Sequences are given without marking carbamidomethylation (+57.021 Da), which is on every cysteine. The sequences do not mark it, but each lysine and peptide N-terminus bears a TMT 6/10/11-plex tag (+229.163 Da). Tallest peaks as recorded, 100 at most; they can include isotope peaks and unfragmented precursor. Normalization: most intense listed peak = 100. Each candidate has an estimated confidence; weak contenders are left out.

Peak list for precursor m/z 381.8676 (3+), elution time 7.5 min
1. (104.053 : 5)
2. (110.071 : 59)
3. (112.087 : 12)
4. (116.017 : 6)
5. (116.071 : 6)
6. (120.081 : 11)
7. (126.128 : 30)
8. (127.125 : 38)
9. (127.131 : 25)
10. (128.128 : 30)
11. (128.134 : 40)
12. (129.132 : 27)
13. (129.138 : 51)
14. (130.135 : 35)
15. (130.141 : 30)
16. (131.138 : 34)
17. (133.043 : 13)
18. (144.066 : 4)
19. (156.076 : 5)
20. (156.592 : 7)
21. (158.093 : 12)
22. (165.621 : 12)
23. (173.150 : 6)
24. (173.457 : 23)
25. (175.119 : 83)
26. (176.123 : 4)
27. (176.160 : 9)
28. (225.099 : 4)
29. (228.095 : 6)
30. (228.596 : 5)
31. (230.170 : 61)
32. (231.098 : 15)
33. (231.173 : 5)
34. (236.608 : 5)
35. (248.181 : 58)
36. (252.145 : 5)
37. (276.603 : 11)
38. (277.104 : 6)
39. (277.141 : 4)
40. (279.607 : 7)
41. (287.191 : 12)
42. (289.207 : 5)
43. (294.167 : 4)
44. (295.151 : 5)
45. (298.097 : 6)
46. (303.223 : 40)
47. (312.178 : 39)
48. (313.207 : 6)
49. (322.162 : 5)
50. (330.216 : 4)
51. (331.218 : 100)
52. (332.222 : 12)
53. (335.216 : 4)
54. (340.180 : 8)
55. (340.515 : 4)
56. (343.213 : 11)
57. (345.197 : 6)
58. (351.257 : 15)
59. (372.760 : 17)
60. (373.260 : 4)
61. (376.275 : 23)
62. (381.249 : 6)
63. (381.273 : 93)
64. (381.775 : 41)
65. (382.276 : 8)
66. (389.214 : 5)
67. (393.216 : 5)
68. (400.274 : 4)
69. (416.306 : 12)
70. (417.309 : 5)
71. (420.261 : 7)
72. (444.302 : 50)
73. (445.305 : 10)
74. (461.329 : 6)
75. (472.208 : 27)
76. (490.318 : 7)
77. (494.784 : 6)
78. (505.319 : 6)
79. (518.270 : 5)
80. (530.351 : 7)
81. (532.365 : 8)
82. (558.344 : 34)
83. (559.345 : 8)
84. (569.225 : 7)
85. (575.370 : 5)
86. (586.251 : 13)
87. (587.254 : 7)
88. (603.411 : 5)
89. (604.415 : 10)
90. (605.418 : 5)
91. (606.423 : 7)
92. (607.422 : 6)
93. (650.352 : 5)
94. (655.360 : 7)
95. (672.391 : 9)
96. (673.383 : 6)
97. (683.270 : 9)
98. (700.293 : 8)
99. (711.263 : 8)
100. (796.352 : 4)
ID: TLNNCHR
Certainty: very high, 99%
Competing matches: -
Molecular formula: C43[13C]4H79N16[15N]O14S
Calculated monoisotopic mass: 1142.5818 Da
Cleavages seen: 6 of 6
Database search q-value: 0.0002
Protein match: Eosinophil cationic protein (RNASE3, P12724)
Protein positions: 94-100
Protein's organism: Homo sapiens
Fragment matches:
- imm(H), 110.071
- imm(R-NH3), 112.087
- reporter, 126.128
- reporter, 127.125
- reporter, 127.131
- reporter, 128.128
- reporter, 128.134
- reporter, 129.132
- reporter, 129.138
- reporter, 130.135
- reporter, 130.141
- reporter, 131.138
- imm(C(cam)), 133.043
- y2 2+, 156.592
- y1-NH3, 158.093
- y1, 175.119
- y1 M+1, 176.123
- y3-NH3 2+, 228.095
- whole tag, 230.170
- whole tag M+1, 231.173
- y3 2+, 236.608
- y2-H2O, 294.167
- y2-NH3, 295.151
- int CH, 298.097
- a1, 303.223
- y2, 312.178
- b1, 331.218
- b1 M+1, 332.222
- a2, 416.306
- a2 M+1, 417.309
- b2, 444.302
- b2 M+1, 445.305
- y3, 472.208
- a3, 530.351
- b3, 558.344
- b3 M+1, 559.345
- y4-NH3, 569.225
- y4, 586.251
- y4 M+1, 587.254
- b4-NH3, 655.360
- b4, 672.391
- y5-NH3, 683.270
- y5, 700.293
- y6-NH3, 796.352

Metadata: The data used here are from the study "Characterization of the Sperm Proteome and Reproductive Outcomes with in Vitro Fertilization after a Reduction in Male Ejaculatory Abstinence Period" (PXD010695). The sample was taken from Homo sapiens. Protease used: trypsin. Acquisition details: instrument Orbitrap Fusion, fragmentation HCD.